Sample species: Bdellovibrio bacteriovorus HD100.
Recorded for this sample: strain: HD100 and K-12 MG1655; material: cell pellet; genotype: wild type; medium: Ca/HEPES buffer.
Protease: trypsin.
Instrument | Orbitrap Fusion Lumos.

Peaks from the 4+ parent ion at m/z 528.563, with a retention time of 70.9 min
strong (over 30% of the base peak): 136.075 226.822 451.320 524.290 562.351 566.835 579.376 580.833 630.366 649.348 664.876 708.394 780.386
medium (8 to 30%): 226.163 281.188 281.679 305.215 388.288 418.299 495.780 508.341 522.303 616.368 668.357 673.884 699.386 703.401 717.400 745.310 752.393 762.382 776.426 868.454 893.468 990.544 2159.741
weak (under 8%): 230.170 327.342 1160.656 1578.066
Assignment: (+304.21)-SDRVLDGIVSSVQK(+304.21), secure
Chemical formula: C79[13C]14H161N21[15N]4O29; Theoretical neutral mass: 2110.2243 Da; Matched intensity: 54%; Organism: Bdellovibrio bacteriovorus; Observed mass: 2110.223 Da; Stretches of unproven order: S1-D6
Annotated peaks: 451.320 -> y1, 580.833 -> b8++, 524.290 -> b7++, 579.376 -> y2, 708.394 -> b11-H2O++, 562.351 -> y2-NH3, 630.366 -> b9++, 664.876 -> b10-H2O++, 717.400 -> b11++, 495.780 -> b6++, 673.884 -> b10++, 305.215 -> cleaved tag, 281.679 -> y2-NH3++, 226.163 -> y1++, 990.544 -> b6, 1160.656 -> b8